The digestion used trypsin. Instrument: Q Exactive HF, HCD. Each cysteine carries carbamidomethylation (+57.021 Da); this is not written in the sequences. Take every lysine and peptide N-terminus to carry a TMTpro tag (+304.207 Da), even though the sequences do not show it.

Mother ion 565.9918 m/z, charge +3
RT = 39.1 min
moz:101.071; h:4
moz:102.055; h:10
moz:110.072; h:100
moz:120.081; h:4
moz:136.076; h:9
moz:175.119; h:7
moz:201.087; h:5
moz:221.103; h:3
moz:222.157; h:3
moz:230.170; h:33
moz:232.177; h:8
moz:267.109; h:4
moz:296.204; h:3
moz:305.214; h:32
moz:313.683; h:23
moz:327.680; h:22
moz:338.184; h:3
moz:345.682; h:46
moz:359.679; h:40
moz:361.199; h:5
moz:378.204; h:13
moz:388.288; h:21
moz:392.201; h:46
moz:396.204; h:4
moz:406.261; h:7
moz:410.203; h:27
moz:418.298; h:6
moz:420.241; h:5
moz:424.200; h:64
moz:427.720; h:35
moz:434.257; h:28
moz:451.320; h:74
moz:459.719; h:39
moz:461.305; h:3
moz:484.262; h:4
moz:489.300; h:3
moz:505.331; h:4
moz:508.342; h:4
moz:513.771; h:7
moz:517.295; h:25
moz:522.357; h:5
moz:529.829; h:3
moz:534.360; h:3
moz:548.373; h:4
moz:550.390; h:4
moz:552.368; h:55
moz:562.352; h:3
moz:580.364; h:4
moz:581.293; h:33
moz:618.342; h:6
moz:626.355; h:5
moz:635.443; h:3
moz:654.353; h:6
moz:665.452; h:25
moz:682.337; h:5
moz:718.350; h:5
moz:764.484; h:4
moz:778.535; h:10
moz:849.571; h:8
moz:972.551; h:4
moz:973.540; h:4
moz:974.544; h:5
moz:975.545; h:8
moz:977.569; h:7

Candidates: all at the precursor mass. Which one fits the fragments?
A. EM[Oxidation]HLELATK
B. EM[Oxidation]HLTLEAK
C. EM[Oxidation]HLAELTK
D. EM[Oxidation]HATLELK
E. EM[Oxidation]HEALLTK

E
Matching b and y ions: 6 for A, 7 for B, 7 for C, 5 for D and 11 for E.

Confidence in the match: firm, 99%
Annotation: 102.055 immonium E, 110.072 immonium H, 201.087 int EA, 267.109 int HE, 305.214 intact tag, 359.679 b3++, 406.261 a1+, 424.200 b4++, 434.257 b1+, 451.320 y1+, 459.719 b5++, 517.295 b2-CH4SO+, 534.360 y2-H2O+, 552.368 y2+, 581.293 b2+, 654.353 b3-CH4SO+, 665.452 y3+, 718.350 b3+, 778.535 y4+, 849.571 y5+